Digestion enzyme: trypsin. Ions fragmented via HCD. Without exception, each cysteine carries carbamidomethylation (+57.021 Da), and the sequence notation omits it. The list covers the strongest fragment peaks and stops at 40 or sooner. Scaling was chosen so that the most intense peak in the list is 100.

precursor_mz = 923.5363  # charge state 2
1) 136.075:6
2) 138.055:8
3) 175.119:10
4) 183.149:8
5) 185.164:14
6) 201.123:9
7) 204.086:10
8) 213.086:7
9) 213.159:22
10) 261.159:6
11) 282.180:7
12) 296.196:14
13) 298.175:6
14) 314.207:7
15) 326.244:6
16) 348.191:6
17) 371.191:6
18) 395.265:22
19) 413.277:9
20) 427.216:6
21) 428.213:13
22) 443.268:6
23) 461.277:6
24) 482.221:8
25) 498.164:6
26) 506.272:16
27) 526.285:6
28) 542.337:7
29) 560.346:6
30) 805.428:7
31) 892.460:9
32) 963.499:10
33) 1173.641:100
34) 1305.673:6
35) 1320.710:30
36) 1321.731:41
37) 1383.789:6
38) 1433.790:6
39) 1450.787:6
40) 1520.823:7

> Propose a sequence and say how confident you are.
IVLSLFPIASWLPAYR
Confidence: confident

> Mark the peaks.
immonium Y: 136.075
y1: 175.119
a2: 185.164
internal-LS: 201.123
b2: 213.159
internal-LF: 261.159
internal-PIA: 282.180
internal-LSL-18: 296.196
internal-LSL: 314.207
b3: 326.244
internal-SLF: 348.191
b4-18: 395.265
b4: 413.277
internal-LSLF: 461.277
y4: 506.272
y6: 805.428
y7: 892.460
y8: 963.499
y10: 1173.641
y11: 1320.710
y12: 1433.790
y13: 1520.823

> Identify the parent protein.
Chloride anion exchanger (SLC26A3, P40879), residues 53 to 68.

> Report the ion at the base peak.
The identity of the m/z 1173.641 peak is y10: the last 10 residues (PIASWLPAYR), charge 1+.

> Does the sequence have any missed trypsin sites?
The peptide contains none.

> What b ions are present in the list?
b2, b3 and b4.